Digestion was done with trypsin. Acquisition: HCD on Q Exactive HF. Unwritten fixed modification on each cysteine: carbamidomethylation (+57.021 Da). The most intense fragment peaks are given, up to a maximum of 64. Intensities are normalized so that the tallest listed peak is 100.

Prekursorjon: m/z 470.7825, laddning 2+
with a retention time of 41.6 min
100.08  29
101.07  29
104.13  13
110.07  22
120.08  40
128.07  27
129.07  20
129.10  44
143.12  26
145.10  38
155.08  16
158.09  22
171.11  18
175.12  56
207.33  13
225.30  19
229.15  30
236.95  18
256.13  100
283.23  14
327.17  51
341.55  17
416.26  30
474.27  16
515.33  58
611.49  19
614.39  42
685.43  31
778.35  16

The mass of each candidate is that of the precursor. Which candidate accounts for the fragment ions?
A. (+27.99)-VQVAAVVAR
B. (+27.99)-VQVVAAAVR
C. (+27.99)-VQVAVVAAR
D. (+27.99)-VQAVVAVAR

(+27.99)-VQAVVAVAR, option D. Ion types: b and y; matched: 5 for A, 5 for B, 6 for C and 8 for D.

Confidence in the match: 90%
Fragment matches: 100.08: a1 | 101.07: immonium Q | 128.07: b1 | 143.12: int AV-CO | 158.09: y1-NH3 | 171.11: int AV | 175.12: y1 | 256.13: b2 | 327.17: b3 | 416.26: y4 | 515.33: y5 | 614.39: y6 | 685.43: y7